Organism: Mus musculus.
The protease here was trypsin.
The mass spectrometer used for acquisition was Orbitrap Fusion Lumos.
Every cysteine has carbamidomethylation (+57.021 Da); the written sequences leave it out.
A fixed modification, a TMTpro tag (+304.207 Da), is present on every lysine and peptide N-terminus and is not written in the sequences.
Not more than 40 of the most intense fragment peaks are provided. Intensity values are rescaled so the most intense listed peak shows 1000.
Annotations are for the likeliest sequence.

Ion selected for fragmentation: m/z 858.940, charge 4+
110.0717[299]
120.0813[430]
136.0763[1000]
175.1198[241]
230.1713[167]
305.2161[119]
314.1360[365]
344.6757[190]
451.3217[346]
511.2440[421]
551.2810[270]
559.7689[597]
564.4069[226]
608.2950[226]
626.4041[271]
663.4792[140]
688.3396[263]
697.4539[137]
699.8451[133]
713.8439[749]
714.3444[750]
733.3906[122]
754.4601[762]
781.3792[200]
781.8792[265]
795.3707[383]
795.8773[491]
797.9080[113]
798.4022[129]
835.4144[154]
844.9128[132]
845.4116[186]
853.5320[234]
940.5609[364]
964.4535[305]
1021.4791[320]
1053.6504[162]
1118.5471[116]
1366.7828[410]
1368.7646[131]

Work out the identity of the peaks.
y1 at 175.1198, y6 at 626.4041, y8 at 754.4601, y9 at 853.5320, y10 at 940.5609, y11 at 1053.6504, y14 at 1366.7828, b2 at 551.2810, b3 at 688.3396, b3++ at 344.6757, b4 at 835.4144, b5 at 964.4535, b6 at 1021.4791, b6++ at 511.2440, b7 at 1118.5471, b7++ at 559.7689, b8++ at 608.2950, b10++ at 713.8439, b11++ at 795.3707, b12++ at 844.9128, internal PTD at 314.1360, immonium H at 110.0717, immonium F at 120.0813, immonium Y at 136.0763, tag ion at 305.2161, b10++ M+1 at 714.3444, b11++ M+1 at 795.8773, b12++ M+1 at 845.4116

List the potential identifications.
MDHFEGPPPNYVNTYPTDLSVGAGPAILR
Confidence in the match: 0.99

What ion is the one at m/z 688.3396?
Identity of m/z 688.3396: b3 - the first 3 residues (MDH), charge 1+.

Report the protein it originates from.
DmX-like protein 2 (Dmxl2, Q8BPN8), residues 2557 to 2585.